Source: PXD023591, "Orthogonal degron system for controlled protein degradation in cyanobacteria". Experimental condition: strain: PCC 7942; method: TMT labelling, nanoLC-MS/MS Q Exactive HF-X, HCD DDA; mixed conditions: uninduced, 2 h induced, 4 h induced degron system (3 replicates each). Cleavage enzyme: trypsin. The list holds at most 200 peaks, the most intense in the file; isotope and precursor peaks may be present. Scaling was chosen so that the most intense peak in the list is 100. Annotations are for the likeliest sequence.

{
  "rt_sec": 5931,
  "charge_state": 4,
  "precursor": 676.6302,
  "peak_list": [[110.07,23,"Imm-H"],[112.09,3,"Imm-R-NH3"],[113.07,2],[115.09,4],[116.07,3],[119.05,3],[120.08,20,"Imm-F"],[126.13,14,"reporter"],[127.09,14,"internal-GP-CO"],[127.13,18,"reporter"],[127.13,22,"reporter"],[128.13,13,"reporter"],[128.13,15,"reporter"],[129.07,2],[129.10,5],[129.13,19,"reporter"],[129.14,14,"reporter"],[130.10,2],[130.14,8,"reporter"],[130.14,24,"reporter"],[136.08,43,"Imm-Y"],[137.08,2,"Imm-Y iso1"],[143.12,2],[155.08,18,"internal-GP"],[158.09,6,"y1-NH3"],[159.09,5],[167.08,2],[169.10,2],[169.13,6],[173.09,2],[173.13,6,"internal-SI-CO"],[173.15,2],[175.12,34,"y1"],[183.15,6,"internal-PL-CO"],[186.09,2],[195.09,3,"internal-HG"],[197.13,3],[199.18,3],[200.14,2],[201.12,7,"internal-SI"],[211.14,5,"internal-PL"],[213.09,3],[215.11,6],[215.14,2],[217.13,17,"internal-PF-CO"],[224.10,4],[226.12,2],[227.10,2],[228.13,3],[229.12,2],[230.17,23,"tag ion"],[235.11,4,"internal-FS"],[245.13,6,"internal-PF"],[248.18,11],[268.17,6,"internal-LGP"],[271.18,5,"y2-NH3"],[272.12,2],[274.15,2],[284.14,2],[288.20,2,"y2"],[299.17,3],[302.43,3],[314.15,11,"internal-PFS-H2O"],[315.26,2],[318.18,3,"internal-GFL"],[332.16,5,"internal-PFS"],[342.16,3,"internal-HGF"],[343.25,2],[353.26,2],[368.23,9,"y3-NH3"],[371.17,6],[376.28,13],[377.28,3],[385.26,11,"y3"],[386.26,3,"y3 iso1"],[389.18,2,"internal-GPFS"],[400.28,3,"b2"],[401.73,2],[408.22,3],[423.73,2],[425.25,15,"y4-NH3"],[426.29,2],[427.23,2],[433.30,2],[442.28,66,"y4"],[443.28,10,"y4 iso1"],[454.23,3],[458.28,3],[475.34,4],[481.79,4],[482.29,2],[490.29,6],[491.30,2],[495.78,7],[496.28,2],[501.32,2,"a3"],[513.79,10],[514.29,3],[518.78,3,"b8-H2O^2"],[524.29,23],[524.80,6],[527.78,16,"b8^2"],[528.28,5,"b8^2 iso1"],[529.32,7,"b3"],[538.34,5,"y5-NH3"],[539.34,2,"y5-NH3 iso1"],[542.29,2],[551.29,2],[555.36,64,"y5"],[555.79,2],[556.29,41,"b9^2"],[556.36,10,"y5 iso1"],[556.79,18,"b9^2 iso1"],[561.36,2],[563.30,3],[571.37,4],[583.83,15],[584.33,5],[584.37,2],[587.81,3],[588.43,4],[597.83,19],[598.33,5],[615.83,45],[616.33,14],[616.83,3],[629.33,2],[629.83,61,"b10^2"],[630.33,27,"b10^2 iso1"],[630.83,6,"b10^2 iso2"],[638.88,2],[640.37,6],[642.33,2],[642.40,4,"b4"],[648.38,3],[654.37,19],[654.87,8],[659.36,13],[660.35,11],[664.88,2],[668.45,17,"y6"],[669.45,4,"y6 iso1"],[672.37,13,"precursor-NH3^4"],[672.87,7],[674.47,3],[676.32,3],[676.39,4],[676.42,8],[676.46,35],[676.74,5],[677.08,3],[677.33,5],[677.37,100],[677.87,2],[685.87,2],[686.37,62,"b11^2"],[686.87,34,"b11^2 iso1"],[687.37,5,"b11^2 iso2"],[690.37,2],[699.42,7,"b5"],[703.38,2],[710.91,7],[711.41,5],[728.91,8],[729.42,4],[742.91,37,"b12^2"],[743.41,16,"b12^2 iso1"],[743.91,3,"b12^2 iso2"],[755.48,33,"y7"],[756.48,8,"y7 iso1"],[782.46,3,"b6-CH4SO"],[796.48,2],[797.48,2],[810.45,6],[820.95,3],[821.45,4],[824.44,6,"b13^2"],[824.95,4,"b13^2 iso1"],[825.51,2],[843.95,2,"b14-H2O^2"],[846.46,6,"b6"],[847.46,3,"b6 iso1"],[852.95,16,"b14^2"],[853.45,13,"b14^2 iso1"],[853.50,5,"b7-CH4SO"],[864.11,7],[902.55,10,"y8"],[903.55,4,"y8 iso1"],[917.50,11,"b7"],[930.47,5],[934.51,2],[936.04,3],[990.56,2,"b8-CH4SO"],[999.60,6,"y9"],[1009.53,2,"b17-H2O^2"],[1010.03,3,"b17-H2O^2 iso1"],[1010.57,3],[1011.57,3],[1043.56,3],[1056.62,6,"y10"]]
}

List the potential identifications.
[TMT6plex]-GLEIGM[Oxidation]AHGFLLYGPFSILGPLR (prob. 0.99)

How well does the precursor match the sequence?
We calculate m/z 676.6278, so the error is +3.5 ppm.